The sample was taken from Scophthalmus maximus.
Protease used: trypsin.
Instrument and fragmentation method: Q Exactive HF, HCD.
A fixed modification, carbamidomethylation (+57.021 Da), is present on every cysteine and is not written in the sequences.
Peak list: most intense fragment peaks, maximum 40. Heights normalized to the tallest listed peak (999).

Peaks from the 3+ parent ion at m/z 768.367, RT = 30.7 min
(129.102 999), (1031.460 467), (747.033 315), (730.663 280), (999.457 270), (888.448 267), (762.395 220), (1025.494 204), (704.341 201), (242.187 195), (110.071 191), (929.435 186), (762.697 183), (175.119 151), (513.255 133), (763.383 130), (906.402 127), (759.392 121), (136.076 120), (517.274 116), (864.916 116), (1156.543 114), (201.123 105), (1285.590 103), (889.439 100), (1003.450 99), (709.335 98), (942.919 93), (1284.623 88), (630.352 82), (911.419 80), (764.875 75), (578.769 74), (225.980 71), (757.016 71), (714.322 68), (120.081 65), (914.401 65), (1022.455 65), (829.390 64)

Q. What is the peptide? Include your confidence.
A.
#1 LKGM[Oxidation]EAEMIQMHEELAAAER 98%

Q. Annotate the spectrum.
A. y1 (175.119); y5 (517.274); y6 (630.352); y7 (759.392); y8 (888.448); y9 (1025.494); y9 2+ (513.255); y10 (1156.543); y10 2+ (578.769); y11 (1284.623); y13 2+ (764.875); y14 2+ (829.390); y15 2+ (864.916); y18 2+ (1031.460); b2 (242.187); b8 (906.402); b16 2+ (929.435); y18-CH4SO 2+ (999.457); y18-H2O 2+ (1022.455); precursor-CH4SO 3+ (747.033); precursor-NH3 3+ (762.697); immonium H (110.071)

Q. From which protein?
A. Myosin-9 (LOC118288546, A0A8D3C8L3), residues 1693 to 1712 (not unique: other genes encoding it, 1).